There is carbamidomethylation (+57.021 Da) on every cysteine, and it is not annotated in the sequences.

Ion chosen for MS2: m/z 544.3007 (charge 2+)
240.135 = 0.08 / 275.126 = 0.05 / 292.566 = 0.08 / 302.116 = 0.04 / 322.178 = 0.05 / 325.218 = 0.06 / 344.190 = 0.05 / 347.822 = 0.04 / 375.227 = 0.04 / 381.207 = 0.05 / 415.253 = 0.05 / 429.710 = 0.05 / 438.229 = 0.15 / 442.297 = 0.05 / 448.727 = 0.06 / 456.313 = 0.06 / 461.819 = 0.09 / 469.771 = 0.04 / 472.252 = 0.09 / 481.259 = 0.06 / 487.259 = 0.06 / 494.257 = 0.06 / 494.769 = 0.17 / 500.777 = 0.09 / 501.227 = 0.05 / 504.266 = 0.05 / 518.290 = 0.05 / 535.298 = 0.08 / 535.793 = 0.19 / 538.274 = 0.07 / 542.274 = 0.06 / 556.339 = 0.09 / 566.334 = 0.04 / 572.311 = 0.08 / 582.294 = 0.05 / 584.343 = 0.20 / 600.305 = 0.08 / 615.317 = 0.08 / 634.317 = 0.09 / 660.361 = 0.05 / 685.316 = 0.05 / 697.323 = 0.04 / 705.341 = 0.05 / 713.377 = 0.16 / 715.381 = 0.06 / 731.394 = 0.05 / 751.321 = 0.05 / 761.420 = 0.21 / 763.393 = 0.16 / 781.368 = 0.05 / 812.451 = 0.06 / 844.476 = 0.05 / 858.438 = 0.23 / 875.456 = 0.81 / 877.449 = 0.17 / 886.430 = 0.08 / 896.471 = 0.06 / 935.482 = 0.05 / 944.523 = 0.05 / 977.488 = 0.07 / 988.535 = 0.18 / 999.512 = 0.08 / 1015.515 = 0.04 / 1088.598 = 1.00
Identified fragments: y3 at 375.227; y6 2+ at 381.207; y7-NH3 2+ at 429.710; y7 2+ at 438.229; y8 2+ at 494.769; y4 at 504.266; parent-H2O 2+ at 535.298; parent-NH3 2+ at 535.793; b5-H2O at 566.334; b5 at 584.343; b6 at 713.377; b7 at 812.451; y7 at 875.456; y8 at 988.535
Peptide call: VLNKEEVEK
How sure: 0.99
Formula: C47H82N12O17; Precursor error: -4.8 ppm; Share of listed intensity explained: 33%; Protein match: NAD(P)-dependent dehydrogenase, short-chain alcohol dehydrogenase family (SAMN05444388_11266, A0A1M5TWQ8); Location: 67-75; Taxon: Flavobacterium johnsoniae

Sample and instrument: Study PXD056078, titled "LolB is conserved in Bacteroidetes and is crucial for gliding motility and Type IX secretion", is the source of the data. Sample: Flavobacterium johnsoniae. The peptides result from digestion with trypsin. The peptides were measured on timsTOF Pro.